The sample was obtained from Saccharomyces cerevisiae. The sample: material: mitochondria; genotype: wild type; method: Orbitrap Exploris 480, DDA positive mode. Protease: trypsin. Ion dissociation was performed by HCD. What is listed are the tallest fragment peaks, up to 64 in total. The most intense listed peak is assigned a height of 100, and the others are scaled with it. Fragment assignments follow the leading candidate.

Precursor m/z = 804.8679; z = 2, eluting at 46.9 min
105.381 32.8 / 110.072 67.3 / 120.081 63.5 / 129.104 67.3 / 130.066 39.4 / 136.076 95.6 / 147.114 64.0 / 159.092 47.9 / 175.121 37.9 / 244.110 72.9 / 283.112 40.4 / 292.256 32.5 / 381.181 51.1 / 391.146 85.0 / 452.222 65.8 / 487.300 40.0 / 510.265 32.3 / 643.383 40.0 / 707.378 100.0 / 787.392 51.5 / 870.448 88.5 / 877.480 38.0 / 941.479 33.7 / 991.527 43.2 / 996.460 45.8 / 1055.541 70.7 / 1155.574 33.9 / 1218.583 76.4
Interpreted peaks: y1 147.114; y3 381.181; y4 452.222; y7 707.378; y8 870.448; y9 941.479; y10 1055.541; y11 1218.583; b2 244.110; b3 391.146; y1-H2O 129.104; y7-CH4SO 643.383; y9-CH4SO 877.480; y10-CH4SO 991.527; imm Y 136.076; imm W 159.092
Candidates: {"GWM[Oxidation]YNAYGVVASM[Oxidation]K": "almost certain"}
Elemental formula: C72H105N17O21S2
Theoretical neutral mass: 1607.7112 Da
Error: +6.2 ppm
Explained intensity: 67%
Cleavages seen: 9 of 13
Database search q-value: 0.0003